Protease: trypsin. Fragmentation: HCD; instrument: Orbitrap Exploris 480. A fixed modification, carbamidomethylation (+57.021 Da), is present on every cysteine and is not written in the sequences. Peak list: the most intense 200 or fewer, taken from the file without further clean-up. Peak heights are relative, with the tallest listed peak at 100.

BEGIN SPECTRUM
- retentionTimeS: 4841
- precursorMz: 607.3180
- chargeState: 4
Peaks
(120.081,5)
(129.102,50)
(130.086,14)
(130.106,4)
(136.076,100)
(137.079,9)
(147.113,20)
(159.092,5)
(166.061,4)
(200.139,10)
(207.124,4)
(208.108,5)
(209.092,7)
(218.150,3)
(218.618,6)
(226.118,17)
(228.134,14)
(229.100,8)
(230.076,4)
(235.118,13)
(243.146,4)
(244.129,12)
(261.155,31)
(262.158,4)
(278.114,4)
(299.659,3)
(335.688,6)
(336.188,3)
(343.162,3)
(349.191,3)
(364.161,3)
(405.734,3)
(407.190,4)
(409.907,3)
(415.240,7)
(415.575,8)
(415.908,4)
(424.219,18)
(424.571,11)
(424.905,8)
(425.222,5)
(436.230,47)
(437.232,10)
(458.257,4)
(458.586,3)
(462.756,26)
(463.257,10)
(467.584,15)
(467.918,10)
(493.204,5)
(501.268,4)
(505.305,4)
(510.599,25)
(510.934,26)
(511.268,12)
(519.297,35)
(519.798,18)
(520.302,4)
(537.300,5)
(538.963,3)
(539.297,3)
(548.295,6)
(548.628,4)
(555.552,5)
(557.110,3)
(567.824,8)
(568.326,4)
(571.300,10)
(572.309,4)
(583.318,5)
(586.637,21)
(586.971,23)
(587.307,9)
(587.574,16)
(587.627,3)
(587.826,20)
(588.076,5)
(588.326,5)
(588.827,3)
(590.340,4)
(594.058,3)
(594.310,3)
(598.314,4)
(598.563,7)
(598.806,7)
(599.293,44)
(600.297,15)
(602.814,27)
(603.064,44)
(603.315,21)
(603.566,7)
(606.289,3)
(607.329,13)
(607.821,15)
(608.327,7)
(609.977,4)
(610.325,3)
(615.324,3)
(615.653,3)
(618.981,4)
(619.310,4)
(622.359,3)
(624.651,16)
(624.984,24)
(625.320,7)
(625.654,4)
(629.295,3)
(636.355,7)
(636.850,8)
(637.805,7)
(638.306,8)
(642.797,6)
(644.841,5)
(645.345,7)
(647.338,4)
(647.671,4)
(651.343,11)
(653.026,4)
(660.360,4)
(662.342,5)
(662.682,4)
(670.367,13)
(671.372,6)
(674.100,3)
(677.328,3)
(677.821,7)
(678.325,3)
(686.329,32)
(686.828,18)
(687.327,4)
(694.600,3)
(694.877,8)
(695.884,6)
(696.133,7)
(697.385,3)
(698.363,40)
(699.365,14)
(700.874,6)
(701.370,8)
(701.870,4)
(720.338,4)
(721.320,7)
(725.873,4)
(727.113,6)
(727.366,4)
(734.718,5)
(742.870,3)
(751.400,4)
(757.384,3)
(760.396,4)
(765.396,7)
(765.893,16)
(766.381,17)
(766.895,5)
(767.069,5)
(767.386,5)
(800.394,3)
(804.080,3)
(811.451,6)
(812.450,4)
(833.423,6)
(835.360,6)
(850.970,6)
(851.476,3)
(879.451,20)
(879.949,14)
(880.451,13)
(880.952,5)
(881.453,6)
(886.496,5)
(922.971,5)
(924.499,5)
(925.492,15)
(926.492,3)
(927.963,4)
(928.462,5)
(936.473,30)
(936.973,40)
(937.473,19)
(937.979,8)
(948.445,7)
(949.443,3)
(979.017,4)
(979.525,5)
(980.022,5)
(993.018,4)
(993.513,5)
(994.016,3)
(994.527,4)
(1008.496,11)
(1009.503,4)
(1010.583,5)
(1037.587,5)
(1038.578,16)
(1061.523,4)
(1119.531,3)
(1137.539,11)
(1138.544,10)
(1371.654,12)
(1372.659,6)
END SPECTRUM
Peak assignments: 147.113 = y(1) +K; 261.155 = y(2) +N; 424.219 = y(3) +Y; 537.300 = y(4) +L; 651.343 = y(5) +N; 766.381 = y(6) +D; 879.451 = y(7) +I; 1008.496 = y(8) +E; 1137.539 = y(9) +E; 637.805 = y(10)²⁺ +H; 1371.654 = y(11) +P; 686.329 = y(11)²⁺; 742.870 = y(12)²⁺ +L; 226.118 = b(2) +QP; 129.102 = y(1)-H2O; 130.086 = y(1)-NH3; 243.146 = y(2)-H2O; 244.129 = y(2)-NH3; 407.190 = y(3)-NH3; 1119.531 = y(9)-H2O; 629.295 = y(10)-NH3²⁺; 677.328 = y(11)-H2O²⁺; 677.821 = y(11)-NH3²⁺; 208.108 = b(2)-H2O; 209.092 = b(2)-NH3; 436.230 = b(4)-NH3; 218.618 = b(4)-NH3²⁺; 598.314 = b(5)-H2O; 599.293 = b(5)-NH3; 299.659 = b(5)-H2O²⁺; 697.385 = b(6)-H2O; 698.363 = b(6)-NH3; 349.191 = b(6)-H2O²⁺; 811.451 = b(7)-NH3; 405.734 = b(7)-H2O²⁺; 924.499 = b(8)-H2O; 925.492 = b(8)-NH3; 462.756 = b(8)-H2O²⁺; 1037.587 = b(9)-H2O; 1038.578 = b(9)-NH3; 519.297 = b(9)-H2O²⁺; 567.824 = b(10)-H2O²⁺; 636.355 = b(11)-H2O²⁺; 636.850 = b(11)-NH3²⁺; 700.874 = b(12)-H2O²⁺; 701.370 = b(12)-NH3²⁺; 765.396 = b(13)-H2O²⁺; 765.893 = b(13)-NH3²⁺; 936.473 = b(16)-H2O²⁺; 936.973 = b(16)-NH3²⁺; 993.018 = b(17)-H2O²⁺; 993.513 = b(17)-NH3²⁺; 602.814 = p-H2O⁴⁺; 603.064 = p-NH3⁴⁺; 200.139 = internal-IN-CO; 207.124 = internal-PH-CO; 228.134 = internal-IN; 230.076 = internal-DN; 235.118 = internal-PH; 278.114 = internal-YN; 343.162 = internal-IDN; 364.161 = internal-PHE; 493.204 = internal-PHEE; 606.289 = internal-PHEEI; 136.076 = Imm-Y; 130.106 = y(1)-H2O isotope; 137.079 = Imm-Y isotope; 262.158 = y(2) isotope; 425.222 = y(3) isotope; 437.232 = b(4)-NH3 isotope; 463.257 = b(8)-H2O²⁺ isotope; 519.798 = b(9)-H2O²⁺ isotope; 520.302 = b(9)-H2O²⁺ 2nd isotope; 568.326 = b(10)-H2O²⁺ isotope; 600.297 = b(5)-NH3 isotope; 603.315 = p-NH3⁴⁺ isotope; 603.566 = p-NH3⁴⁺ 2nd isotope; 638.306 = y(10)²⁺ isotope; 678.325 = y(11)-NH3²⁺ isotope; 686.828 = y(11)²⁺ isotope; 687.327 = y(11)²⁺ 2nd isotope; 699.365 = b(6)-NH3 isotope; 701.870 = b(12)-NH3²⁺ isotope; 767.386 = y(6) isotope; 812.450 = b(7)-NH3 isotope; 880.451 = y(7) isotope; 881.453 = y(7) 2nd isotope; 926.492 = b(8)-NH3 isotope; 937.473 = b(16)-NH3²⁺ isotope; 937.979 = b(16)-NH3²⁺ 2nd isotope; 994.016 = b(17)-NH3²⁺ isotope; 1009.503 = y(8) isotope; 1138.544 = y(9) isotope; 1372.659 = y(11) isotope
Assignment: QPARYVINLPHEEIDNLYNK - confident
Formula: C109H168N30O33
Calculated mass: 2425.2390 Da
Precursor mass error: +1.6 ppm
Intensity explained: 63%
Cleavages seen: 13 of 19
Measured neutral mass: 2425.243 Da
Order not fixed by the main ion series: Q1-P2, A3-N8